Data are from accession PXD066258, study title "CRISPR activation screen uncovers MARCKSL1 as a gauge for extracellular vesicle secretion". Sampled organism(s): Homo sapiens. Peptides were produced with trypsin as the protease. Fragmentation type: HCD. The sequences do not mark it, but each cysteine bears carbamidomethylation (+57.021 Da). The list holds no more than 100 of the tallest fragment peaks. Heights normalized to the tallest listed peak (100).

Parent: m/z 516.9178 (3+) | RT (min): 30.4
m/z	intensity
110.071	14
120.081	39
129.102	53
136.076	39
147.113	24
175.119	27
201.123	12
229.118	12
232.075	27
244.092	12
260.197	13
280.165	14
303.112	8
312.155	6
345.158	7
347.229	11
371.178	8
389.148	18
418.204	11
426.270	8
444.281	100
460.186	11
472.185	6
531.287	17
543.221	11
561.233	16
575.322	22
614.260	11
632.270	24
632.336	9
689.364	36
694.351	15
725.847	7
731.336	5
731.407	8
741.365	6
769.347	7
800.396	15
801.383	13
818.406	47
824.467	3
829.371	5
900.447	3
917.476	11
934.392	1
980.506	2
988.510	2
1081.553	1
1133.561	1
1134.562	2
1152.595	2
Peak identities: 147.113 -> y(1)+ +K, 260.197 -> y(2)+ +L, 347.229 -> y(3)+ +S, 444.281 -> y(4)+ +P, 575.322 -> y(5)+ +M, 689.364 -> y(6)+ +N, 818.406 -> y(7)+ +E, 917.476 -> y(8)+ +V, 988.510 -> y(9)+ +A, 232.075 -> b(2)+ +AC, 345.158 -> b(3)+ +L, 460.186 -> b(4)+ +D, 561.233 -> b(5)+ +T, 632.270 -> b(6)+ +A, 731.336 -> b(7)+ +V, 129.102 -> y(1)-H2O+, 426.270 -> y(4)-H2O+, 800.396 -> y(7)-H2O+, 801.383 -> y(7)-NH3+, 900.447 -> y(8)-NH3+, 543.221 -> b(5)-H2O+, 614.260 -> b(6)-H2O+, 201.123 -> SL internal, 229.118 -> LD internal, 244.092 -> EN internal, 389.148 -> CLD internal, 472.185 -> ENMP internal
Sequence: ACLDTAVENMPSLK - 99%
Calculated monoisotopic mass: 1547.7324 Da
Error: -0.5 ppm
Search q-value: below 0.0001
From protein: Fatty acid synthase (FASN, P49327)
Location: 1226-1239
Protein's organism: Homo sapiens
Order taken from the database: A1-C2